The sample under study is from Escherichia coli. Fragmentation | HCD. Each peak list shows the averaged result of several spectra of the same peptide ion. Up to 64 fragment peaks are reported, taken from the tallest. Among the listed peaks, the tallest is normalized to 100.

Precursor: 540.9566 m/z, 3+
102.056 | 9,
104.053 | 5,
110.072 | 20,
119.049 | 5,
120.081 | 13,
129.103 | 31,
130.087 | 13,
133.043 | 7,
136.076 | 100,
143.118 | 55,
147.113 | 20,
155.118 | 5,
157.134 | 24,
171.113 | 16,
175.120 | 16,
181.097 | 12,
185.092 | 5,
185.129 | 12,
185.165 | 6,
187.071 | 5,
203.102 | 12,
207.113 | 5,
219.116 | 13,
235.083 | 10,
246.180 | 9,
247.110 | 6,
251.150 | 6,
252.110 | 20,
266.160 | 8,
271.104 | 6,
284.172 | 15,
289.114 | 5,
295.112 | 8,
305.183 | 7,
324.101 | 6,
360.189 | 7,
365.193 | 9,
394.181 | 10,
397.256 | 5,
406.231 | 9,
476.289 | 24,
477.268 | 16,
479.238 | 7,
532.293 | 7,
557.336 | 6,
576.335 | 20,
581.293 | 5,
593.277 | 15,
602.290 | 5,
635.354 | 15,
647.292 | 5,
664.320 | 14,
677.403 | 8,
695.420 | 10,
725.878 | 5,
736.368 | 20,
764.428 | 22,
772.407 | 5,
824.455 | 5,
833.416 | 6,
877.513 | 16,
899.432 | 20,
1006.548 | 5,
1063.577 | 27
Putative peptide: AVSGSGVGELSSSSLKR [probable]
Molecular formula: C66H117N21O26
Theoretical neutral mass: 1619.8479 Da
Matched intensity: 23%
Backbone bonds with an ion: 7 of 16
Order not shown by the fragments: A1-V2, S3-V7, S12-K16
Peak labels:
102.056 | 9 (imm(E)),
104.053 | 5 (unknown),
110.072 | 20 (unknown),
119.049 | 5 (unknown),
120.081 | 13 (unknown),
129.103 | 31 (unknown),
130.087 | 13 (unknown),
133.043 | 7 (unknown),
136.076 | 100 (unknown),
143.118 | 55 (a2),
147.113 | 20 (unknown),
155.118 | 5 (unknown),
157.134 | 24 (unknown),
171.113 | 16 (b2),
175.120 | 16 (y1),
181.097 | 12 (unknown),
185.092 | 5 (unknown),
185.129 | 12 (unknown),
185.165 | 6 (unknown),
187.071 | 5 (unknown),
203.102 | 12 (unknown),
207.113 | 5 (unknown),
219.116 | 13 (unknown),
235.083 | 10 (unknown),
246.180 | 9 (unknown),
247.110 | 6 (unknown),
251.150 | 6 (unknown),
252.110 | 20 (unknown),
266.160 | 8 (unknown),
271.104 | 6 (unknown),
284.172 | 15 (unknown),
289.114 | 5 (int(SGSG)),
295.112 | 8 (unknown),
305.183 | 7 (unknown),
324.101 | 6 (unknown),
360.189 | 7 (unknown),
365.193 | 9 (unknown),
394.181 | 10 (unknown),
397.256 | 5 (unknown),
406.231 | 9 (unknown),
476.289 | 24 (unknown),
477.268 | 16 (unknown),
479.238 | 7 (unknown),
532.293 | 7 (y10^2),
557.336 | 6 (unknown),
576.335 | 20 (unknown),
581.293 | 5 (unknown),
593.277 | 15 (unknown),
602.290 | 5 (unknown),
635.354 | 15 (unknown),
647.292 | 5 (unknown),
664.320 | 14 (unknown),
677.403 | 8 (y6),
695.420 | 10 (unknown),
725.878 | 5 (y15^2),
736.368 | 20 (unknown),
764.428 | 22 (y7),
772.407 | 5 (unknown),
824.455 | 5 (unknown),
833.416 | 6 (unknown),
877.513 | 16 (y8),
899.432 | 20 (unknown),
1006.548 | 5 (y9),
1063.577 | 27 (y10)